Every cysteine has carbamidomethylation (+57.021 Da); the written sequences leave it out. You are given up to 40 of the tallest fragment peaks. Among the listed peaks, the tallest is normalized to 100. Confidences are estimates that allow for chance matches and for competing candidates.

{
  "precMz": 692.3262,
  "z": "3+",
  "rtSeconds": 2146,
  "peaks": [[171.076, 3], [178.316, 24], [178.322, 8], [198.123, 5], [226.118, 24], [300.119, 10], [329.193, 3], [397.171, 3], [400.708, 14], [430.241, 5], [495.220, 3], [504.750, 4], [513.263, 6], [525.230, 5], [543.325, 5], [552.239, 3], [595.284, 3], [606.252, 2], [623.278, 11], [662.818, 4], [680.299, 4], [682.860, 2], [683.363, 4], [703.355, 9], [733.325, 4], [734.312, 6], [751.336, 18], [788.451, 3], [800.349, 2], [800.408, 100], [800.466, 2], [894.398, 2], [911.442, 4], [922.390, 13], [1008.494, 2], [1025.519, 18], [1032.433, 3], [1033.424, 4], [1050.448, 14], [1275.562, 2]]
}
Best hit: AGPP(+15.99)GP(+15.99)NGAP(+15.99)GEPQPCLTGPR
Confidence: about even
Close rivals: AGP(+15.99)P(+15.99)GPNGAP(+15.99)GEPQPCLTGPR, less likely
The fragments leave the site open.
Precursor neutral mass: 2073.957 Da
Ions assigned, assuming the first:
* 171.076 = int. P(+15.99)G
* 198.123 = a3
* 226.118 = b3
* 300.119 = int. P(+15.99)GE
* 329.193 = y3
* 397.171 = int. P(+15.99)GEP
* 400.708 = y7(2+)
* 430.241 = y4
* 495.220 = int. PP(+15.99)GP(+15.99)N
* 504.750 = y9-NH3(2+)
* 513.263 = y9(2+)
* 525.230 = int. P(+15.99)GEPQ
* 543.325 = y5
* 552.239 = int. PP(+15.99)GP(+15.99)NG
* 595.284 = a7
* 606.252 = b7-NH3
* 623.278 = b7
* 662.818 = y12(2+)
* 680.299 = b8
* 703.355 = y6
* 733.325 = b9-H2O
* 734.312 = b9-NH3
* 751.336 = b9
* 800.408 = y7
* 911.442 = y8-NH3
* 1008.494 = y9-NH3
* 1025.519 = y9
* 1032.433 = b12-H2O
* 1033.424 = b12-NH3
* 1050.448 = b12
* 1275.562 = b14

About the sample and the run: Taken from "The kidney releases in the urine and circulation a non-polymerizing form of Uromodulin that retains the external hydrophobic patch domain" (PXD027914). The biological source of the sample is Homo sapiens. Experimental condition: method: Orbitrap Fusion Lumos, trypsin digest, EThcD. The digesting enzyme was trypsin. Dissociation method: HCD.